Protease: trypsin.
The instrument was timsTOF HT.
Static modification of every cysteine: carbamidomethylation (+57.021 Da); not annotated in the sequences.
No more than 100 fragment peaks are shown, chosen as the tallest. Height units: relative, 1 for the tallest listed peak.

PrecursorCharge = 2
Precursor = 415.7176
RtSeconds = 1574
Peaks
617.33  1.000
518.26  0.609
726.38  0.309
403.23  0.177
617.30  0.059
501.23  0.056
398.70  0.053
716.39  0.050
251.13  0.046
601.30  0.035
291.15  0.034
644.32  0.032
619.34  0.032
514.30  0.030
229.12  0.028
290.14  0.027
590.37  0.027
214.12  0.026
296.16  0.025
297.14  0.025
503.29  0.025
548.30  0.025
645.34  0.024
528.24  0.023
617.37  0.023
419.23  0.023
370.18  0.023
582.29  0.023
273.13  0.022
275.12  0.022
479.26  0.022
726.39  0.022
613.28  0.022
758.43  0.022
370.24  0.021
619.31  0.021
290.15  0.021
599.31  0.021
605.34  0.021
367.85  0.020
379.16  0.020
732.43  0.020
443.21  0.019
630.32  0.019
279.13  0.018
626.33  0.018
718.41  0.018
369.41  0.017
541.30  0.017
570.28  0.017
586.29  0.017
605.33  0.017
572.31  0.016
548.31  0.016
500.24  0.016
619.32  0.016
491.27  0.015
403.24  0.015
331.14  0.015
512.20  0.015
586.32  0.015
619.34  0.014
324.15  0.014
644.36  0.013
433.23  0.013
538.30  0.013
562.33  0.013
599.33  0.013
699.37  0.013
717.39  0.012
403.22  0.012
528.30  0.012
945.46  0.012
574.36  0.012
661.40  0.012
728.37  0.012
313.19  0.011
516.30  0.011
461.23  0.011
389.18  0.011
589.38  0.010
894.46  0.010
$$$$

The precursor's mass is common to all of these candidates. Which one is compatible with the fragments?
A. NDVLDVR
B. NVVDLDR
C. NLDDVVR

Option B. Matched b and y ion counts: 1 for A, 8 for B and 1 for C.

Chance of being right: 0.99
Assignments: b2 = 214.12; y2 = 290.14; b3-NH3 = 296.16; b3 = 313.19; y3 = 403.23; VDLD internal = 443.21; y4-H2O = 500.24; y4-NH3 = 501.23; y4 = 518.26; b5 = 541.30; y5-H2O = 599.31; y5 = 617.33; y6-NH3 = 699.37; y6 = 716.39